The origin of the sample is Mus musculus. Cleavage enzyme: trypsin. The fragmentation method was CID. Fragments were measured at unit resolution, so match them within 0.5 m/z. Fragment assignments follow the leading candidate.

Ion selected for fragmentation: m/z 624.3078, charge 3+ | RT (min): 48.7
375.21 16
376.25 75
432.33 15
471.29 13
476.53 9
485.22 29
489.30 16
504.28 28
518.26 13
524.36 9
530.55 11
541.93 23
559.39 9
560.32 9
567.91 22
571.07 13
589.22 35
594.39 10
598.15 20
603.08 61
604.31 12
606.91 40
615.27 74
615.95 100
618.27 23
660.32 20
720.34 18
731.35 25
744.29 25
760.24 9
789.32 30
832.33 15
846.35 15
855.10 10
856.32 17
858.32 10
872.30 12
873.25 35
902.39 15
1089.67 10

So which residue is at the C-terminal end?
R, arginine.

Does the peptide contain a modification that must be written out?
Yes, the peptide is modified: a TMT 6/10/11-plex tag on the N-terminus, carbamidomethylation on C1 and carbamidomethylation on C11.

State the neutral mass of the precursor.
It comes to 1869.902 Da, via (m/z − 1.00728) × 3.

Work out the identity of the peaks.
789.32 = y6, 902.39 = y7, 571.07 = y9^2, 518.26 = b2, 731.35 = b4, 832.33 = b5, 485.22 = b6^2, 541.93 = b7^2, 598.15 = b8^2, 720.34 = b10^2, 589.22 = a3, 618.27 = parent-18^3

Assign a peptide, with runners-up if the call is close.
[TMT6plex]-C[Carbamidomethyl]QVNTHIIEDC[Carbamidomethyl]PR 99%

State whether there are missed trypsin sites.
No.